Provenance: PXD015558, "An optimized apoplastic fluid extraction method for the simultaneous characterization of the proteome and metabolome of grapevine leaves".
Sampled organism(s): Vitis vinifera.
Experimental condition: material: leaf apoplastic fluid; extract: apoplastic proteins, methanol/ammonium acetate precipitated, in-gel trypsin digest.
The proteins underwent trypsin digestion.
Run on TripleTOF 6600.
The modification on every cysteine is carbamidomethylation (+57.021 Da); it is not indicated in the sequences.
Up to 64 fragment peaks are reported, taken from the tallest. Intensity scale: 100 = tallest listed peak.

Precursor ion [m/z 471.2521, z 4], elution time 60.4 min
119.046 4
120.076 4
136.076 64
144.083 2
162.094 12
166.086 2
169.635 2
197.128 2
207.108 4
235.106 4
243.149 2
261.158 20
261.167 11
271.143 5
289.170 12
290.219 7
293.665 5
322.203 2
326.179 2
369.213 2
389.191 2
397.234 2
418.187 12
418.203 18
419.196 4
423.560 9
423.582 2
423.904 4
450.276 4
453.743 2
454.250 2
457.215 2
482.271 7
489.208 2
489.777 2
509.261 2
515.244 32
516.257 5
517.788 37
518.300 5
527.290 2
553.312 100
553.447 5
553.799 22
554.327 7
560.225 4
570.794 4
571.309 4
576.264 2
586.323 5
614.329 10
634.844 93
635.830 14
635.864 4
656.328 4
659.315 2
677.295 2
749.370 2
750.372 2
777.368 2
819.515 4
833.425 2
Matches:
1) (ac)-FVEPVYAAIRDEFRK (good, 90%)
PTMs: acetylation on the N-terminus; Formula: C88H132N22O24; Precursor mass error: +0.4 ppm; Matched intensity: 70%; Cleavages seen: 7 of 14; Precursor neutral mass: 1880.979 Da
Peaks accounted for:
119.046 4 ?
120.076 4 ?
136.076 64 imm Y
144.083 2 ?
162.094 12 a1
166.086 2 ?
169.635 2 ?
197.128 2 internal PV
207.108 4 internal YA-CO
235.106 4 internal YA
243.149 2 ?
261.158 20 a2
261.167 11 ?
271.143 5 b2-H2O
289.170 12 ?
290.219 7 ?
293.665 5 ?
322.203 2 ?
326.179 2 ?
369.213 2 y9 3+
389.191 2 ?
397.234 2 ?
418.187 12 ?
418.203 18 b3
419.196 4 ?
423.560 9 y10 3+
423.582 2 ?
423.904 4 ?
450.276 4 y3
453.743 2 ?
454.250 2 ?
457.215 2 ?
482.271 7 y7 2+
489.208 2 ?
489.777 2 ?
509.261 2 y8-NH3 2+
515.244 32 b4
516.257 5 ?
517.788 37 y8 2+
518.300 5 ?
527.290 2 ?
553.312 100 y9 2+
553.447 5 ?
553.799 22 ?
554.327 7 ?
560.225 4 ?
570.794 4 ?
571.309 4 ?
576.264 2 ?
586.323 5 b10-NH3 2+
614.329 10 b5
634.844 93 y10 2+
635.830 14 ?
635.864 4 ?
656.328 4 ?
659.315 2 ?
677.295 2 ?
749.370 2 ?
750.372 2 ?
777.368 2 b6
819.515 4 ?
833.425 2 y6-NH3